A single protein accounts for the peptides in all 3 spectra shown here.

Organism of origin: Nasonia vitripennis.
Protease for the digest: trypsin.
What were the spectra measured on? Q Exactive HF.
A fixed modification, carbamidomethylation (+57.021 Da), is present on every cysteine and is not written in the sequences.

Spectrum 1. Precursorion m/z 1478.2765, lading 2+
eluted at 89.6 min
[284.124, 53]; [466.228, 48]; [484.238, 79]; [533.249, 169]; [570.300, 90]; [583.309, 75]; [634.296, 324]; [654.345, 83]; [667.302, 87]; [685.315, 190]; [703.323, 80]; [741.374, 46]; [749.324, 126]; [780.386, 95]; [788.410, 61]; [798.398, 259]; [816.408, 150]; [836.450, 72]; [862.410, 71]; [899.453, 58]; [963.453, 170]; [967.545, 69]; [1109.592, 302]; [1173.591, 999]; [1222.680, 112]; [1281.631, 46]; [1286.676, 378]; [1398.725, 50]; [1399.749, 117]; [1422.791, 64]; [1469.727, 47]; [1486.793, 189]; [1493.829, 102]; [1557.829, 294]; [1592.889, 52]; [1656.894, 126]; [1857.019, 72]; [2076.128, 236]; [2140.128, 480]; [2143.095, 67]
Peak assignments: 533.249 = y4, 634.296 = y5, 749.324 = y6, 862.410 = y7, 963.453 = y8, 1173.591 = y10, 1286.676 = y11, 1399.749 = y12, 1486.793 = y13, 1557.829 = y14, 1656.894 = y15, 1857.019 = y17, 2140.128 = y20, 703.323 = b8, 816.408 = b9, 570.300 = y5-CH4SO, 899.453 = y8-CH4SO, 1109.592 = y10-CH4SO, 1222.680 = y11-CH4SO, 1422.791 = y13-CH4SO, 1493.829 = y14-CH4SO, 1592.889 = y15-CH4SO, 484.238 = b5-H2O, 685.315 = b8-H2O, 798.398 = b9-H2O, 1281.631 = b14-H2O, 2076.128 = b22-H2O, 788.410 = a9, 284.124 = internal PAD, 583.309 = internal PADSLV
Assignment: SLATEGSGLPADSLVASILPITLDTPM[Oxidation]NR [confident]

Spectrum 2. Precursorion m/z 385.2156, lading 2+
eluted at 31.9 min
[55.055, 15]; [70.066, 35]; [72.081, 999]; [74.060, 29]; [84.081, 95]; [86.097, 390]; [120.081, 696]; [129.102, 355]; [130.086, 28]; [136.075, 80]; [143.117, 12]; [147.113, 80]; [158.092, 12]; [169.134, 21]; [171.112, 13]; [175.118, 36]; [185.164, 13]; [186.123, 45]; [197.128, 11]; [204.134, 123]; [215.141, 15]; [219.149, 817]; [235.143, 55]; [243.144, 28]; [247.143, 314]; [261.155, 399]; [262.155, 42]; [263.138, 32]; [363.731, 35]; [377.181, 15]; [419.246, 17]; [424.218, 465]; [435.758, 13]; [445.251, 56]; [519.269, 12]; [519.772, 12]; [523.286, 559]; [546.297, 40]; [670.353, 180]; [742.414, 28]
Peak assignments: 147.113 = y1, 204.134 = y2, 261.155 = y3, 424.218 = y4, 523.286 = y5, 670.353 = y6, 247.143 = b2, 129.102 = y1-H2O, 130.086 = y1-NH3, 186.123 = y2-H2O, 243.144 = y3-H2O, 219.149 = a2, 235.143 = internal VY-CO, 263.138 = internal VY, 377.181 = internal VYGG, 72.081 = immonium V, 84.081 = immonium K-NH3, 120.081 = immonium F, 136.075 = immonium Y
Assignment: VFVYGGK [confident]

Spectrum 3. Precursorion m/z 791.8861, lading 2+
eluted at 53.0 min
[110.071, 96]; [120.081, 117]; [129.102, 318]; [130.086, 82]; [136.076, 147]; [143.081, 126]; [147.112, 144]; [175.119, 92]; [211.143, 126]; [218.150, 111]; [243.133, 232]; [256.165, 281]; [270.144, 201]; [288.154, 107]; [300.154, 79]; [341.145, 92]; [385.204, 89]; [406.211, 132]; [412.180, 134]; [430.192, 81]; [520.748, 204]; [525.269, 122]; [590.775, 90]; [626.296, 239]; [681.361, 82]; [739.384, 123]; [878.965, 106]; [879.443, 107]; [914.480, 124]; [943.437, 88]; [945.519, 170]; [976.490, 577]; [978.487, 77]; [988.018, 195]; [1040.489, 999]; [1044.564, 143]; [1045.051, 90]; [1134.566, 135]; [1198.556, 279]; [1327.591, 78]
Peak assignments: 147.112 = y1, 218.150 = y2, 406.211 = y4, 626.296 = y6, 739.384 = y7, 943.437 = y9, 1040.489 = y10, 520.748 = y10++, 1198.556 = y12, 1327.591 = y13, 143.081 = b2, 256.165 = b3, 385.204 = b4, 129.102 = y1-H2O, 130.086 = y1-NH3, 879.443 = y9-CH4SO, 976.490 = y10-CH4SO, 1134.566 = y12-CH4SO, 590.775 = y12-H2O++, 525.269 = b6-H2O, 243.133 = internal LE, 300.154 = internal LEG, 136.076 = immonium Y
Assignment: AALEGTPGM[Oxidation]IGYGMAK [confident]

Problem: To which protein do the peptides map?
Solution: Dihydropteridine reductase (100114241, A0A7M7G7Z3).

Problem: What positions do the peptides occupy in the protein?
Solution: VFVYGGK (8-14), AALEGTPGMIGYGMAK (134-149), SLATEGSGLPADSLVASILPITLDTPMNR (158-186).

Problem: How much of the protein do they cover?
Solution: 52/237 residues (22%).